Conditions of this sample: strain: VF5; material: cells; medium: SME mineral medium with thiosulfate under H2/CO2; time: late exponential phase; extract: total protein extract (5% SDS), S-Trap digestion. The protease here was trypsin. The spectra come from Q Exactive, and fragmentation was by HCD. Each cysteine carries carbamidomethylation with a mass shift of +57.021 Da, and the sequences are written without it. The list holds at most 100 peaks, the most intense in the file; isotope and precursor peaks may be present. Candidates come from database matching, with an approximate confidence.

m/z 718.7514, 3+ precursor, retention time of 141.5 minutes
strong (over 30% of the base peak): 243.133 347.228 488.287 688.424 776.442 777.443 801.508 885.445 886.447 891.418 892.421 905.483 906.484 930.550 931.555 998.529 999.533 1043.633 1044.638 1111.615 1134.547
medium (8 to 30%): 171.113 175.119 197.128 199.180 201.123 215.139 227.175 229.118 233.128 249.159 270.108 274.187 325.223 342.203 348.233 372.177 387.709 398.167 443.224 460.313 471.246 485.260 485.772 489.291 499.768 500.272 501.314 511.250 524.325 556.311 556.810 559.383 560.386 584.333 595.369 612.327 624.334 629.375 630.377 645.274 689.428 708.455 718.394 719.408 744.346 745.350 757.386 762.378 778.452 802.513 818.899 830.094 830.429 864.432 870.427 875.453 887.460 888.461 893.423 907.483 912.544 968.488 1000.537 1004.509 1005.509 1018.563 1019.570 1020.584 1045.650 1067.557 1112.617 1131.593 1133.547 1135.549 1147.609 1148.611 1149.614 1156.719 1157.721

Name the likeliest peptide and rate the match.
KPVYPGDQLILELEVISLK 0.99

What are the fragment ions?
197.128 (PV internal) | 199.180 (LI-CO internal) | 201.123 (IS internal) | 215.139 (LE-CO internal) | 227.175 (LI internal) | 229.118 (EV internal) | 243.133 (LE internal) | 270.108 (PGD internal) | 325.223 (b3) | 342.203 (LEV internal) | 347.228 (y3) | 348.233 (y3 isotope) | 372.177 (ELE internal) | 398.167 (PGDQ internal) | 443.224 (b8^2+) | 460.313 (y4) | 471.246 (ELEV internal) | 485.260 (LELE internal) | 488.287 (b4) | 489.291 (b4 isotope) | 499.768 (b9^2+) | 500.272 (b9^2+ isotope) | 511.250 (PGDQL internal) | 556.311 (b10^2+) | 556.810 (b10^2+ isotope) | 559.383 (y5) | 560.386 (y5 isotope) | 624.334 (PGDQLI internal) | 688.424 (y6) | 689.428 (y6 isotope) | 757.386 (b7) | 801.508 (y7) | 802.513 (y7 isotope) | 885.445 (b8) | 886.447 (b8 isotope) | 912.544 (y8-H2O) | 930.550 (y8) | 931.555 (y8 isotope) | 998.529 (b9) | 999.533 (b9 isotope) | 1000.537 (b9 2nd isotope) | 1043.633 (y9) | 1044.638 (y9 isotope) | 1045.650 (y9 2nd isotope) | 1111.615 (b10) | 1112.617 (b10 isotope) | 1156.719 (y10) | 1157.721 (y10 isotope)

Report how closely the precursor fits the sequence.
We calculate m/z 718.7522, so the error is -1.1 ppm.

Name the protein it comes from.
3-hydroxyacyl-[acyl-carrier-protein] dehydratase FabZ (fabZ, O66468), residues 96 to 114.

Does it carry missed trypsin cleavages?
Missed cleavages: none.